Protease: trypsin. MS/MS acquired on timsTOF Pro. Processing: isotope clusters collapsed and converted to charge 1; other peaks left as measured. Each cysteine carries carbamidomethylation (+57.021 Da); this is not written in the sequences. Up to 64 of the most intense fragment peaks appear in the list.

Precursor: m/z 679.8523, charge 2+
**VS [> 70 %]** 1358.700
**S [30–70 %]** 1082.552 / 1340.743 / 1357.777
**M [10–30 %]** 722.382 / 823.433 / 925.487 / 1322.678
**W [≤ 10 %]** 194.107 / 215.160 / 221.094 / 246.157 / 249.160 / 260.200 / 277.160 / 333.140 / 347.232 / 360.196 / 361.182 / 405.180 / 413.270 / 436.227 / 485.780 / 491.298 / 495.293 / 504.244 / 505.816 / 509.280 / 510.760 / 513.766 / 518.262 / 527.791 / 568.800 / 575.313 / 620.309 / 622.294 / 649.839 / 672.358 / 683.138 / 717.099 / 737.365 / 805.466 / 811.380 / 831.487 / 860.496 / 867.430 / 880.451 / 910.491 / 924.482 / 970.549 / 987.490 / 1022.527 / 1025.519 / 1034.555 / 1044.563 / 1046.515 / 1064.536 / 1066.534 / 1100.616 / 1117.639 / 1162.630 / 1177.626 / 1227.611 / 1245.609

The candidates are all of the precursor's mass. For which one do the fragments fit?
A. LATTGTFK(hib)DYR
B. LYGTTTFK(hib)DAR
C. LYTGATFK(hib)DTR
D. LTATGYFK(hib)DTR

Chosen: B (LYGTTTFK(hib)DAR).

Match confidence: fairly confident
Assigned peaks:
ion	m/z
y2	246.157
y3	361.182
y4	575.313
y5	722.382
y6	823.433
y7	924.482
y8	1025.519
y9	1082.552
y10	1245.609
b2	277.160
y9-H2O	1064.536
y10-H2O	1227.611
b5-H2O	518.262
a2	249.160
parent	1358.700